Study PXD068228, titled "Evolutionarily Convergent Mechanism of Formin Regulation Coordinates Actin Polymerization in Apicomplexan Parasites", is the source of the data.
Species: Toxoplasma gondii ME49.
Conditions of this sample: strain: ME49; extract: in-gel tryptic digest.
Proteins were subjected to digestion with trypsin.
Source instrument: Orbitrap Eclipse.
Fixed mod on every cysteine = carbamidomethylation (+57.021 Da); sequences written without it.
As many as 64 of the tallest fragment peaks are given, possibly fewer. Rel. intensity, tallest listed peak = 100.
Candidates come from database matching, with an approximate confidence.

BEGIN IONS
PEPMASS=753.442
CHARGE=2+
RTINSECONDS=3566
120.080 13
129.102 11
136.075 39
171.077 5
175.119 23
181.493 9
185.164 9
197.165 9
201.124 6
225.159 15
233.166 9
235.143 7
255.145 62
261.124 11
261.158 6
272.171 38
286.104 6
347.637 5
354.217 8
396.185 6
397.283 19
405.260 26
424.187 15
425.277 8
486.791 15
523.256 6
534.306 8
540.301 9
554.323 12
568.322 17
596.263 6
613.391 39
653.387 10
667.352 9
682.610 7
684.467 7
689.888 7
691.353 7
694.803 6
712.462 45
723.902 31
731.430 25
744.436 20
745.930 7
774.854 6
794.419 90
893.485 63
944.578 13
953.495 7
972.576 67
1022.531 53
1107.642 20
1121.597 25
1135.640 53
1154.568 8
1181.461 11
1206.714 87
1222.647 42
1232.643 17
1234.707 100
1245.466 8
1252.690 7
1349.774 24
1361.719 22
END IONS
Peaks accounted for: 1234.707 b10; 794.419 y6; 1206.714 a10; 972.576 b8; 893.485 y7; 255.145 y2-NH3; 1135.640 b9; 1022.531 y8; 712.462 b6; 1222.647 y10; 613.391 b5; 136.075 immonium Y; 272.171 y2; 405.260 b7^2; 1121.597 y9; 175.119 y1; 744.436 prec-H2O^2; 1107.642 a9; 568.322 b9^2; 424.187 int. PYY; 486.791 b8^2; 944.578 a8; 261.124 int. PY; 534.306 y4; 354.217 y3-NH3; 684.467 a6; 201.124 int. TV; 523.256 int. VPYY
Assignment: IK[+42.0470]TVEVPYYVPR
Estimated probability: 90%
Alternative assignments: none found
Mods: trimethylation on K2
Monoisotopic mass: 1504.8654 Da
Bonds covered: 10 of 11
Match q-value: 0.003
Source protein: Alveolin domain containing intermediate filament IMC3 (ALV3, A0A125YIN2)
Protein's organism: Toxoplasma gondii
Residues the ladder does not order: I1-K2